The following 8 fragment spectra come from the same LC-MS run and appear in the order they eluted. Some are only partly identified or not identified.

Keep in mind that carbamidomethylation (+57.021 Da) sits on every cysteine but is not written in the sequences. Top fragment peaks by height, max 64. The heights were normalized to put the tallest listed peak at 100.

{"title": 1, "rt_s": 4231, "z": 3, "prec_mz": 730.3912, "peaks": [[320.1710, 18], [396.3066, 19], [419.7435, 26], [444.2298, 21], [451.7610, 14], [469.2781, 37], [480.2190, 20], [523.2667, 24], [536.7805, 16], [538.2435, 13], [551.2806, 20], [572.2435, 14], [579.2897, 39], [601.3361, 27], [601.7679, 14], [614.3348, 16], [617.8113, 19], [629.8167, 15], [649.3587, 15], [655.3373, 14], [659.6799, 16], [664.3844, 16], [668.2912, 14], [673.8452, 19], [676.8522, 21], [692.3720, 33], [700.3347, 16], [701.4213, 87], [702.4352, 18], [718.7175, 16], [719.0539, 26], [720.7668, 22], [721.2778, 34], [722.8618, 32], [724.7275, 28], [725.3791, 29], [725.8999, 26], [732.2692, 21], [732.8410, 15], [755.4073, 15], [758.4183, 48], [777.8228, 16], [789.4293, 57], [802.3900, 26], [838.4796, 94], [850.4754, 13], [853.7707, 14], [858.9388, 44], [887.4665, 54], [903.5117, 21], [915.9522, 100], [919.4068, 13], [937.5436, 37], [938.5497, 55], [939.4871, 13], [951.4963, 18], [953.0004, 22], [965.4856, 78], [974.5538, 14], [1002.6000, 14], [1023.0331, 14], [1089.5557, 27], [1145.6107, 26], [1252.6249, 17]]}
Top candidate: YRLPLDETTYVHDLNVLK [confident]
Molecular formula: C100H157N25O30 | Error: -0.5 ppm | Share of listed intensity explained: 47% | Order not fixed by the main ion series: Y1-R2, L3-D6, L17-K18
Fragment matches: 701.4213 [y6] | 838.4796 [y7] | 419.7435 [y7(2+)] | 937.5436 [y8] | 469.2781 [y8(2+)] | 601.3361 [y10(2+)] | 320.1710 [b2] | 758.4183 [b6] | 887.4665 [b7] | 444.2298 [b7(2+)] | 1089.5557 [b9] | 1252.6249 [b10] | 802.3900 [b13(2+)] | 858.9388 [b14(2+)] | 915.9522 [b15(2+)] | 965.4856 [b16(2+)] | 617.8113 [b10-H2O(2+)] | 724.7275 [prec-NH3(3+)] | 480.2190 [int HDLN]

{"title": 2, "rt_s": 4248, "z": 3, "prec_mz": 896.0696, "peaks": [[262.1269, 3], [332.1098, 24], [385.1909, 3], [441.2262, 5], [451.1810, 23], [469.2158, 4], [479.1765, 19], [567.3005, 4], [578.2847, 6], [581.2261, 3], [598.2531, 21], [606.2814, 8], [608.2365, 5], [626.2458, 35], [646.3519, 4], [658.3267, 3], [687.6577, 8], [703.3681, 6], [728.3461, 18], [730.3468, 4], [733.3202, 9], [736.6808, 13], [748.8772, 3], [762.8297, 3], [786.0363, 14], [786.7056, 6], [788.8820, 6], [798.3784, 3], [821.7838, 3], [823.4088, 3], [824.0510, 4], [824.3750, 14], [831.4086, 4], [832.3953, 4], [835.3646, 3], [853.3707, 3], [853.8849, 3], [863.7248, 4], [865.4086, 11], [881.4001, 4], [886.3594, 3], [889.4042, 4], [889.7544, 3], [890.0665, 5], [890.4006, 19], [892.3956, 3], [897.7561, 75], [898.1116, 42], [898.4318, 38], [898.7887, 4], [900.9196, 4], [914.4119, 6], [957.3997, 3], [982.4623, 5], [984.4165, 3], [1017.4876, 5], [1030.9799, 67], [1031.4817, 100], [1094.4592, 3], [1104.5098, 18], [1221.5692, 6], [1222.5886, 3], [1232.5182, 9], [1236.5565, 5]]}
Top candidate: TDDFFPYAHHPHGFWTGYFTSR [confident]
Molecular formula: C129H160N32O33 | Error: +1.6 ppm | Share of listed intensity explained: 56% | Order not fixed by the main ion series: T1-D3, P11-H12, G13-F14, G17-R22
Fragment matches: 730.3468 [y6] | 831.4086 [y7] | 1017.4876 [y8] | 1221.5692 [y10] | 728.3461 [y12(2+)] | 865.4086 [y14(2+)] | 900.9196 [y15(2+)] | 982.4623 [y16(2+)] | 1030.9799 [y17(2+)] | 1104.5098 [y18(2+)] | 332.1098 [b3] | 479.1765 [b4] | 626.2458 [b5] | 886.3594 [b7] | 957.3997 [b8] | 1094.4592 [b9] | 733.3202 [b12(2+)] | 835.3646 [b14(2+)] | 892.3956 [y15-NH3(2+)] | 608.2365 [b5-H2O] | 451.1810 [a4] | 598.2531 [a5] | 890.0665 [prec-H2O(3+)] | 890.4006 [prec-NH3(3+)] | 606.2814 [int PYAHH] | 1031.4817 [y17(2+) M+1]

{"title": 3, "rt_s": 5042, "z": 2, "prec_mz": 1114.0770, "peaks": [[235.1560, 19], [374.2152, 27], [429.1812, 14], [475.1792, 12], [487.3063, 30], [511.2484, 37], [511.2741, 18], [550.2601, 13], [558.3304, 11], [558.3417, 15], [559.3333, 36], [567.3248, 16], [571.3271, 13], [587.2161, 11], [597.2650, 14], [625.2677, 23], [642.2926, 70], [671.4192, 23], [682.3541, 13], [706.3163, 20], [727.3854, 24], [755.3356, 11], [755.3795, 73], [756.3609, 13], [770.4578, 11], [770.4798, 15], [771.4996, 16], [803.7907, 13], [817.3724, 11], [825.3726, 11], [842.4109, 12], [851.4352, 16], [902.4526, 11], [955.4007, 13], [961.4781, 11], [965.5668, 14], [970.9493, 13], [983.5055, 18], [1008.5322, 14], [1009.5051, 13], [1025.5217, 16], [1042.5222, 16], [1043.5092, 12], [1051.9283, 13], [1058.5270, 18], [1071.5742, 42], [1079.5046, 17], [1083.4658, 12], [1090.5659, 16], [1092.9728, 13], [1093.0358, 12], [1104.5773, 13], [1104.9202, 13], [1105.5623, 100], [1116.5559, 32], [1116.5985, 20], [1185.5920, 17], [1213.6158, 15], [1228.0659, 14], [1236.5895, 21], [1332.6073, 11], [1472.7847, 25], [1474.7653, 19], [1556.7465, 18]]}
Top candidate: LPNADMLSSINGDEVIALGAAR [confident]
Molecular formula: C94H159N27O33S | Error: +3.6 ppm | Share of listed intensity explained: 44% | Order not fixed by the main ion series: L1-D5, S9-I10, G12-E14, G19-R22
Fragment matches: 374.2152 [y4] | 487.3063 [y5] | 558.3304 [y6] | 671.4192 [y7] | 770.4798 [y8] | 1071.5742 [y11] | 1472.7847 [y15] | 511.2484 [b5] | 642.2926 [b6] | 755.3795 [b7] | 842.4109 [b8] | 1042.5222 [b10] | 1556.7465 [b15] | 625.2677 [b6-NH3] | 825.3726 [b8-NH3] | 727.3854 [a7] | 1105.5623 [prec-NH3(2+)]

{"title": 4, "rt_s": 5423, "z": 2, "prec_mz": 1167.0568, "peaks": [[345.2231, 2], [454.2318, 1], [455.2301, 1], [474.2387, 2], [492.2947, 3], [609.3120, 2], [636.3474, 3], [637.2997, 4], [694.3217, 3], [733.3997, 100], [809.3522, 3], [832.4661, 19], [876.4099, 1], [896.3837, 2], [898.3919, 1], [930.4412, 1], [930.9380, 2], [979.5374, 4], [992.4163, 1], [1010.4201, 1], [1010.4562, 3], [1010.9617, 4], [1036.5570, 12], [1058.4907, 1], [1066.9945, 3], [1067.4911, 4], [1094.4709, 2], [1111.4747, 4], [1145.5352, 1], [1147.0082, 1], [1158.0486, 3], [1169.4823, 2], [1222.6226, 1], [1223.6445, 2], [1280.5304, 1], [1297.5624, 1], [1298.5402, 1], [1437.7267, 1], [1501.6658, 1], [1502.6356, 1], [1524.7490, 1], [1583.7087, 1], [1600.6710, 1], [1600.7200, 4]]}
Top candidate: SILCYGDSNTWGFVPGSFGIR [confident]
Molecular formula: C106H153N27O31S | Error: +1.9 ppm | Share of listed intensity explained: 92% | Order not fixed by the main ion series: S1-I2, G16-S17, G19-R21
Fragment matches: 345.2231 [y3] | 492.2947 [y4] | 636.3474 [y6] | 733.3997 [y7] | 832.4661 [y8] | 979.5374 [y9] | 1036.5570 [y10] | 1222.6226 [y11] | 1437.7267 [y13] | 1524.7490 [y14] | 930.4412 [y17(2+)] | 1010.4562 [y18(2+)] | 1066.9945 [y19(2+)] | 474.2387 [b4] | 637.2997 [b5] | 694.3217 [b6] | 809.3522 [b7] | 896.3837 [b8] | 1010.4201 [b9] | 1111.4747 [b10] | 1297.5624 [b11] | 1501.6658 [b13] | 1600.7200 [b14] | 1058.4907 [y19-NH3(2+)] | 992.4163 [b9-H2O] | 1280.5304 [b11-NH3] | 1583.7087 [b14-NH3] | 1158.0486 [prec-H2O(2+)] | 930.9380 [y17(2+) M+1] | 1010.9617 [y18(2+) M+1] | 1067.4911 [y19(2+) M+1]

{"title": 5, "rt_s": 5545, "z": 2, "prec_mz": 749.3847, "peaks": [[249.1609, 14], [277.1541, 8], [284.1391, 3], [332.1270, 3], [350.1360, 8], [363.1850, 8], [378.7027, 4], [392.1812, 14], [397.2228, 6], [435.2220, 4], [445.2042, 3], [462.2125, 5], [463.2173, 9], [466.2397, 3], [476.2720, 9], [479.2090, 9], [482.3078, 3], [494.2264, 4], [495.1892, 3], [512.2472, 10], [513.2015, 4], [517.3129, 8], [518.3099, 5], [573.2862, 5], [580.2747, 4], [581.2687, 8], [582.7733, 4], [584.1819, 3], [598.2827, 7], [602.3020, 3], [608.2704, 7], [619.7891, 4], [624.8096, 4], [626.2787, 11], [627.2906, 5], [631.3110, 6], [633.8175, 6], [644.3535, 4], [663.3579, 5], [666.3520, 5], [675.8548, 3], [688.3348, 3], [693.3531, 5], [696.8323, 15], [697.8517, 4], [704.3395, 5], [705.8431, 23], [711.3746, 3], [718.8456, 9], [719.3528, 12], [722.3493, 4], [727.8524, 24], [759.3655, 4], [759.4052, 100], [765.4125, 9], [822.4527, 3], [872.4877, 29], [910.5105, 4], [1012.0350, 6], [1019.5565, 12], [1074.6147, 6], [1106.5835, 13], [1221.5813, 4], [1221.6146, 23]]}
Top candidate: YLDSFLPWLDTK [confident]
Molecular formula: C73H104N14O20 | Error: -0.2 ppm | Share of listed intensity explained: 54% | Order not fixed by the main ion series: Y1-L2, P7-W8, D10-K12
Fragment matches: 363.1850 [y3] | 476.2720 [y4] | 759.4052 [y6] | 872.4877 [y7] | 1019.5565 [y8] | 1106.5835 [y9] | 1221.6146 [y10] | 277.1541 [b2] | 392.1812 [b3] | 479.2090 [b4] | 626.2787 [b5] | 602.3020 [y10-H2O(2+)] | 608.2704 [b5-H2O] | 249.1609 [a2] | 598.2827 [a5] | 284.1391 [int PW] | 350.1360 [int DSF] | 397.2228 [int LPW] | 463.2173 [int LDSF] | 512.2472 [int PWLD]

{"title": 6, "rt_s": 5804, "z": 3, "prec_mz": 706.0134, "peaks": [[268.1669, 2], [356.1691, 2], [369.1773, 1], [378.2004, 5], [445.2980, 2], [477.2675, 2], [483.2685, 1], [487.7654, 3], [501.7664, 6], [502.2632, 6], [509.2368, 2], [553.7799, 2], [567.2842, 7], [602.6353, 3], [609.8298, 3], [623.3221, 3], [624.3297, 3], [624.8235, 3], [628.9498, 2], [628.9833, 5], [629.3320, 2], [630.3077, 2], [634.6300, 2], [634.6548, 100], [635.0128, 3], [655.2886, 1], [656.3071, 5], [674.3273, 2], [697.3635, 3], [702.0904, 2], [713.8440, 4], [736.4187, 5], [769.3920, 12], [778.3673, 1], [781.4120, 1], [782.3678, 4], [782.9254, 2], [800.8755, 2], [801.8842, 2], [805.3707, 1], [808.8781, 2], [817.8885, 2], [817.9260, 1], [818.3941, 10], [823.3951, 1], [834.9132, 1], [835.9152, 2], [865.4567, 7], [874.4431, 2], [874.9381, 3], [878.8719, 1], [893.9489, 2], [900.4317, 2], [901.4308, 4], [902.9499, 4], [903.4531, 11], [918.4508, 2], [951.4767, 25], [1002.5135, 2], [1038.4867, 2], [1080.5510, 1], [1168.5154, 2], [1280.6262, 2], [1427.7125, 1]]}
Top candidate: DVPGIAHFLEHMLFMGSSK [confident]
Molecular formula: C96H146N24O26S2 | Error: -4.6 ppm | Share of listed intensity explained: 58% | Order not fixed by the main ion series: D1-V2, F8-H11, G16-K19
Fragment matches: 378.2004 [y4] | 509.2368 [y5] | 656.3071 [y6] | 769.3920 [y7] | 900.4317 [y8] | 713.8440 [y12(2+)] | 782.3678 [y13(2+)] | 817.8885 [y14(2+)] | 874.4431 [y15(2+)] | 902.9499 [y16(2+)] | 951.4767 [y17(2+)] | 634.6548 [y17(3+)] | 369.1773 [b4] | 674.3273 [b12(2+)] | 808.8781 [y14-H2O(2+)] | 893.9489 [y16-H2O(2+)] | 268.1669 [int PGI] | 356.1691 [int AHF] | 874.9381 [y15(2+) M+1]

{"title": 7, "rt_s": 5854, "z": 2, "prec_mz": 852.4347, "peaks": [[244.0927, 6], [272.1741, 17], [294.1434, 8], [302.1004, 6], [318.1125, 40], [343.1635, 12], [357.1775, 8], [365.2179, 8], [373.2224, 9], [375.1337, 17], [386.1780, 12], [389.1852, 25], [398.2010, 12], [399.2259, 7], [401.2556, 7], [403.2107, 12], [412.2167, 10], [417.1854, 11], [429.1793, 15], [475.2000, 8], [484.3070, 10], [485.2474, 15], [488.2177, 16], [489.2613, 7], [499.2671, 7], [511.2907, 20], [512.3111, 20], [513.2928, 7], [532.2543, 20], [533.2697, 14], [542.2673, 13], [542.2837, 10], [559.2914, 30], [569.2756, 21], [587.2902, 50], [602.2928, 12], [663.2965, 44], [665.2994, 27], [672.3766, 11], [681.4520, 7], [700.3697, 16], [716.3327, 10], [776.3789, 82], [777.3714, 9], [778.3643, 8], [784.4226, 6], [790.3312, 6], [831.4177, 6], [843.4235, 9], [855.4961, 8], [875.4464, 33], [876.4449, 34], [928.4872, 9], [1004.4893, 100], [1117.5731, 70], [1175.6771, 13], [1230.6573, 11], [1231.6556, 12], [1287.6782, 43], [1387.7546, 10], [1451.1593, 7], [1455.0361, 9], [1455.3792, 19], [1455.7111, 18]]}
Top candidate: GEMVGLIEVLMEMPR [confident]
Molecular formula: C73H126N18O22S3 | Error: +5.4 ppm | Share of listed intensity explained: 57% | Order not fixed by the main ion series: G1-M3, P14-R15
Fragment matches: 272.1741 [y2] | 403.2107 [y3] | 532.2543 [y4] | 663.2965 [y5] | 776.3789 [y6] | 875.4464 [y7] | 1004.4893 [y8] | 1117.5731 [y9] | 559.2914 [y9(2+)] | 1230.6573 [y10] | 1287.6782 [y11] | 318.1125 [b3] | 587.2902 [b6] | 700.3697 [b7] | 928.4872 [b9] | 569.2756 [b6-H2O] | 672.3766 [a7] | 843.4235 [prec-H2O(2+)] | 876.4449 [y7 M+1] | 1231.6556 [y10 M+1]

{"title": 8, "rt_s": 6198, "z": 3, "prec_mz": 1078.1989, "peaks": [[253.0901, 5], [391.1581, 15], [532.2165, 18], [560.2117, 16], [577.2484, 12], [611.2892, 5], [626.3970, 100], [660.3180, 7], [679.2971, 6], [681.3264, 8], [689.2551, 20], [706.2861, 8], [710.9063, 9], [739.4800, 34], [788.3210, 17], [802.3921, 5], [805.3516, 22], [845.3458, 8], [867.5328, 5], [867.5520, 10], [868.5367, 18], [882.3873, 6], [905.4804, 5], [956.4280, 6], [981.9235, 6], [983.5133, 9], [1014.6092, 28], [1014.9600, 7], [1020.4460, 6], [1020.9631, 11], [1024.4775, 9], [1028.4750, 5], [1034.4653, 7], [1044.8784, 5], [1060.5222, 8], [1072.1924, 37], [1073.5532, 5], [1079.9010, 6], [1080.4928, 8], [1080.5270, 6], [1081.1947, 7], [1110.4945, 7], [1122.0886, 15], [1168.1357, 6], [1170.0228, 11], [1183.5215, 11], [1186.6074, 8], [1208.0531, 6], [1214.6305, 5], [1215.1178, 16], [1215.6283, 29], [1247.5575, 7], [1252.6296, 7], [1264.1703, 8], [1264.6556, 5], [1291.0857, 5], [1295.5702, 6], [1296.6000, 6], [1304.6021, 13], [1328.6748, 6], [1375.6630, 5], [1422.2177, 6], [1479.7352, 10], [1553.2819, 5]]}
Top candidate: QFDWEVGEYLFHDFIEYFQLPQIIR [possible]; alternatively QFDWEVGEYIFHDFIEYFQLPQIIR [possible]
Leucine and isoleucine cannot be told apart here.
Fragment matches (best match): 626.3970 [y5] | 739.4800 [y6] | 867.5328 [y7] | 1014.6092 [y8] | 983.5133 [y15(2+)] | 1214.6305 [y19(2+)] | 1264.1703 [y20(2+)] | 1328.6748 [y21(2+)] | 391.1581 [b3] | 577.2484 [b4] | 706.2861 [b5] | 805.3516 [b6] | 1028.4750 [b16(2+)] | 1183.5215 [b18(2+)] | 1247.5575 [b19(2+)] | 560.2117 [b4-NH3] | 689.2551 [b5-NH3] | 788.3210 [b6-NH3] | 845.3458 [b7-NH3] | 1295.5702 [b20-NH3(2+)] | 1072.1924 [prec-H2O(3+)]

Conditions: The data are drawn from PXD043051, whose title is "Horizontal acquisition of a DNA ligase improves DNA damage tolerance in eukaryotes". Derived from Adineta vaga. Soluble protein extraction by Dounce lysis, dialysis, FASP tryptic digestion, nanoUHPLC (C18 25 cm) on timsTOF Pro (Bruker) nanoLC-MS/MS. Sample details: material: whole animal soluble protein extract. The peptides come from proteins digested with trypsin. Spectrometer: timsTOF Pro.